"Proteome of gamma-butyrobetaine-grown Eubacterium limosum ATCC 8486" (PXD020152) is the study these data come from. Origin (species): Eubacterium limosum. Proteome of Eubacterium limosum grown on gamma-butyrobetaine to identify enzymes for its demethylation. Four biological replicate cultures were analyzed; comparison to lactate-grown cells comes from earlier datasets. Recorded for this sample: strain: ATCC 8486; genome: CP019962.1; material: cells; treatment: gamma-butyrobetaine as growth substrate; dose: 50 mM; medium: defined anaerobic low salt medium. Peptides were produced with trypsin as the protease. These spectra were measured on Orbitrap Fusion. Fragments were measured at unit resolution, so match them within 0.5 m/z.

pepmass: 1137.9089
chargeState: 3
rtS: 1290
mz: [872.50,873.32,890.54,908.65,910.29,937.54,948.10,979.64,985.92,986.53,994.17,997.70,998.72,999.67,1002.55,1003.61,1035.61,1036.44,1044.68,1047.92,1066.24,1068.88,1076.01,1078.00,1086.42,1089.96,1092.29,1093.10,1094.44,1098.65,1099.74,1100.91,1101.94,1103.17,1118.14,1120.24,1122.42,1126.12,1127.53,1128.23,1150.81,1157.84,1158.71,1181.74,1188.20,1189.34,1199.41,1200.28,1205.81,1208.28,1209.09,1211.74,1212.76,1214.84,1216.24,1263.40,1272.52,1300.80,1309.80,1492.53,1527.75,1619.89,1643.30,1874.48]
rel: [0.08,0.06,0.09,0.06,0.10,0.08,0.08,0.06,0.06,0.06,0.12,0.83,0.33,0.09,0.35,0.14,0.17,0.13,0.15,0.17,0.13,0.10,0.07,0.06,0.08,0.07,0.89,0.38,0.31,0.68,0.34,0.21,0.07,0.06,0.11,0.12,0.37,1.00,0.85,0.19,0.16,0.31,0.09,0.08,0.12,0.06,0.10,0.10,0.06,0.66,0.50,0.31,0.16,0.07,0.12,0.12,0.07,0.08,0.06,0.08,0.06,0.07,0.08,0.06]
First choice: LPEGVEMVM[Oxidation]PGDNVEMEITLITPIAIEEGLR (doubtful); or LPEGVEM[Oxidation]VMPGDNVEMEITLITPIAIEEGLR (doubtful)
Matched peaks, assuming the first:
937.54	b17^2
979.64	y9-H2O
994.17	b18^2
997.70	y9
998.72	y9+i
1002.55	b9
1003.61	b9+i
1035.61	b19-H2O^2
1044.68	b19^2
1092.29	b20-H2O^2
1098.65	y10
1099.74	y10+i
1157.84	b21^2
1199.41	b22-H2O^2
1205.81	y22^2
1208.28	b22^2
1211.74	y11
1212.76	y11+i